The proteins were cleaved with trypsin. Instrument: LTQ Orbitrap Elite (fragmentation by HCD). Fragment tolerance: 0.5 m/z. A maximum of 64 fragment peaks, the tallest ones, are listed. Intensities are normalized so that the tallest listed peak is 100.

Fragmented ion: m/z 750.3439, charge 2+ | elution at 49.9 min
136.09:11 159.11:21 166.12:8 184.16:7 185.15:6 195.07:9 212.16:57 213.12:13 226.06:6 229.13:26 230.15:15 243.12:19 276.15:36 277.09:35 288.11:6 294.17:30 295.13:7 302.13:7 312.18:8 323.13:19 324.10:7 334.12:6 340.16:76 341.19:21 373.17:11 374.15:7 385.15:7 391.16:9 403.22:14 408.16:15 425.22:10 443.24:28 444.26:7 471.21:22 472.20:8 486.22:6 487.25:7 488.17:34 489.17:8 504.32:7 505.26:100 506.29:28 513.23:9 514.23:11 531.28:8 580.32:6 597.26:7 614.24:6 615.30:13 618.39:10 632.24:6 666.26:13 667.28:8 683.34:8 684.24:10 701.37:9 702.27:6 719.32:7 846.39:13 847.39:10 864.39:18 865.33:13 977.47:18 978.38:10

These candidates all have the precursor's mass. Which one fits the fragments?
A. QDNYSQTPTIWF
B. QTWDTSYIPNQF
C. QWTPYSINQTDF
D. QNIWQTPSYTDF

B. Counting the matched b and y ions gives 1 for A, 9 for B, 2 for C and 3 for D.

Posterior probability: 99%
Peak annotations:
ion	m/z
y1+	166.12
y2+	294.17
y3+	408.16
y4+	505.26
y5+	618.39
b4+	531.28
b5+	632.24
b6+	719.32
y2-H2O+	276.15
y3-NH3+	391.16
y4-H2O+	487.25
y4-NH3+	488.17
b2-H2O+	212.16
b4-H2O+	513.23
b4-NH3+	514.23
b5-H2O+	614.24
b5-NH3+	615.30
b6-H2O+	701.37
b7-H2O+	864.39
b8-H2O+	977.47
imm(Y)	136.09
imm(W)	159.11
y4-NH3+ 13C	489.17
y4+ 13C	506.29
b8-H2O+ 13C	978.38